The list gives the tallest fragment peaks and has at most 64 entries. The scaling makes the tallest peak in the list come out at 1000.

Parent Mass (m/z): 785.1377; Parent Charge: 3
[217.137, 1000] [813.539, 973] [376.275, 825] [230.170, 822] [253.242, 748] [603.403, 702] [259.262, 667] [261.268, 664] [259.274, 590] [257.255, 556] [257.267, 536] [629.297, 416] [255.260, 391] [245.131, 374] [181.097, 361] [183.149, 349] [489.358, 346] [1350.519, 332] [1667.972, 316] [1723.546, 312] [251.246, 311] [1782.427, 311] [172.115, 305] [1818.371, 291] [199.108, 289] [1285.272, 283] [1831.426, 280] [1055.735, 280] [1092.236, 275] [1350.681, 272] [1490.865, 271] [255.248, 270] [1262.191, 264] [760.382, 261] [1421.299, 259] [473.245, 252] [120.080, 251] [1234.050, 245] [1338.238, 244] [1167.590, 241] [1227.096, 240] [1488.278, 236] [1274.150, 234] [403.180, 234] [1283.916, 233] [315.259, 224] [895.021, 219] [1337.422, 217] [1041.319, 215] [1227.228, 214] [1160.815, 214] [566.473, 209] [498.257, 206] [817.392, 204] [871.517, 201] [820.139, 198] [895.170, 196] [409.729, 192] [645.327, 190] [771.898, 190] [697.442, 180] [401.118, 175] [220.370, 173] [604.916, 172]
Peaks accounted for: a2 (217.137), y5 (813.539), y1 (376.275), tag ion (230.170), y3 (603.403), b6-18 (629.297), b2 (245.131), y2 (489.358), b7 (760.382), b4 (473.245), internal-LDSS (403.180)
Best match: MLLDSSIIVPTVTGLPLNLK(+229.16) [90%]
Chemical formula: C105[13C]4H190N23[15N]O30S
Mass error: +0.3 ppm
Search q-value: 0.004
From protein: Vitellogenin domain-containing protein (MGAL_10B068583, A0A8B6DJL7)
Protein positions: 663-682
Organism: Mytilus galloprovincialis
Order not fixed by the main ion series: M1-L2, L3-D4, S5-I7, I8-L15, P16-L17

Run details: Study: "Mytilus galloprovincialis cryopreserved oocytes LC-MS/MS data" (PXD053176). The sample originates from Mytilus galloprovincialis. The protease here was trypsin. Note that the instrument was LTQ Orbitrap Elite.